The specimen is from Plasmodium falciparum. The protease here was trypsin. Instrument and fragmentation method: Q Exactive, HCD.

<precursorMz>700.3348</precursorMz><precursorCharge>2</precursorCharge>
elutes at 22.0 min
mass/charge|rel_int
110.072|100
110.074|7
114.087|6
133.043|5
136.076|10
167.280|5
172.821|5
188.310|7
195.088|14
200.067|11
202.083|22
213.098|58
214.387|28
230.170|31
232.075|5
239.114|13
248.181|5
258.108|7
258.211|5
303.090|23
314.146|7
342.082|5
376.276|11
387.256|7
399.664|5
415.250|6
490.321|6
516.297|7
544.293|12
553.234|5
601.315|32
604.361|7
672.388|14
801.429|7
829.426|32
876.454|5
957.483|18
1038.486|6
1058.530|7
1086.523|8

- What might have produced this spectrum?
  (+229.16)-GQEGVEQETHG (99%)

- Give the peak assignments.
  * 213.098 = y_2
* 314.146 = y_3
* 415.250 = b_2
* 544.293 = b_3
* 601.315 = b_4
* 829.426 = b_6
* 957.483 = b_7
* 1086.523 = b_8
* 195.088 = y_2-H2O
* 553.234 = y_5-H2O
* 387.256 = a_2
* 516.297 = a_3
* 801.429 = a_6
* 1058.530 = a_8
* 239.114 = int(TH)
* 258.108 = int(QE)
* 110.072 = imm. H
* 230.170 = cleaved tag

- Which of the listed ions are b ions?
  b2, b3, b4, b6, b7 and b8.

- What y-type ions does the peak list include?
  y2 and y3.

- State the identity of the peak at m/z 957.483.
  m/z: 957.483 | Ion: b_7 | Description: the first 7 residues (GQEGVEQ), charge 1+

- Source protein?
  S-antigen protein (PF10_0343, Q03400), residues 90 to 100.